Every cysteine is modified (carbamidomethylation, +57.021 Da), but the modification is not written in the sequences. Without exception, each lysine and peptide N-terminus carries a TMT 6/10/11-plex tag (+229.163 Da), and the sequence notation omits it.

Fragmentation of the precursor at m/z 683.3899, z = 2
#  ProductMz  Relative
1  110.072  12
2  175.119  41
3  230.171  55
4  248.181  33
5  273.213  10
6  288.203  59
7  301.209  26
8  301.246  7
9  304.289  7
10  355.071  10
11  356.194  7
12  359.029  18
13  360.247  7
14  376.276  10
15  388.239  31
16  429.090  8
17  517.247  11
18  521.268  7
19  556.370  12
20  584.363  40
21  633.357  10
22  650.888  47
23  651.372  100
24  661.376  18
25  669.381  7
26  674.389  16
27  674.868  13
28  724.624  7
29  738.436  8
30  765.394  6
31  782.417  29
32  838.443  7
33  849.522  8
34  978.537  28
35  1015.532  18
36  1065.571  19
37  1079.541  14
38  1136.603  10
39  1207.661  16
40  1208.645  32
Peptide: ASPVPGPGTPTR
Conf.: good, 90%
Modifications: only the fixed ones | Monoisotopic mass: 1364.7615 Da | Explained intensity: 41% | Source protein: TBC1 domain family, member 10b (Predicted) (Tbc1d10b, A6I9M3) | Protein positions: 127-138 | Species: Rattus norvegicus | Order not shown by the fragments: P3-V4, P5-G6, P7-T11
Labelled peaks: y1+ = 175.12, y8+ = 782.42, y10+ = 978.54, y11+ = 1065.57, b1+ = 301.21, b2+ = 388.24, b4+ = 584.36, b6+ = 738.44, y3-NH3+ = 356.19, y8-NH3+ = 765.39, a1+ = 273.21, a2+ = 360.25, a4+ = 556.37, precursor-H2O++ = 674.39, cleaved tag = 230.17

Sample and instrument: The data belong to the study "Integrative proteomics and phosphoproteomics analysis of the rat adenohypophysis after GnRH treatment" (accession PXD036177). Source species: Rattus norvegicus. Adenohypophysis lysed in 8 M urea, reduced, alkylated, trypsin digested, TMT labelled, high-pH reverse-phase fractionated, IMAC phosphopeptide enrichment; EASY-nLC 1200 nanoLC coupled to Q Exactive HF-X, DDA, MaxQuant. Sample details: material: adenohypophysis; multiplexed conditions: negative control and GnRH (gonadorelin) treated. The proteins were cleaved with trypsin. How were the ions fragmented? By HCD.